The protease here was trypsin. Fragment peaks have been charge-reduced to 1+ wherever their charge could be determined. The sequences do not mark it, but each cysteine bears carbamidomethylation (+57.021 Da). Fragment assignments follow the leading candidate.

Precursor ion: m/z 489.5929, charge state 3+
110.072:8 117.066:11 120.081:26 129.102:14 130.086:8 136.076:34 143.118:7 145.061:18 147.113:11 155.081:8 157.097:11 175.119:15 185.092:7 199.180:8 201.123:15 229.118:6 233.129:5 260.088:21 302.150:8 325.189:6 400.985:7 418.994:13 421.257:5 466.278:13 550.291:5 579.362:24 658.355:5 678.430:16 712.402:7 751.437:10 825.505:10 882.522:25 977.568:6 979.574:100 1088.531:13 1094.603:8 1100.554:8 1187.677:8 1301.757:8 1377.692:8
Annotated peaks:
  979.574 y8
  136.076 imm Y
  120.081 imm F
  882.522 y7
  579.362 y4
  260.088 b3
  145.061 b2
  678.430 y5
  201.123 int(DL-CO)
  175.119 y1
  466.278 y3
  117.066 a2
  825.505 y6
  302.150 int(PGF)
  155.081 int(PG)
  1094.603 y9
  229.118 int(DL)
Rank 1: SGDLDPGFVIYKR (confidence 99%)
Modifications: none
Elemental formula: C67H103N17O20
Explained intensity: 66%
Cleavages seen: 10 of 12
Measured neutral mass: 1465.757 Da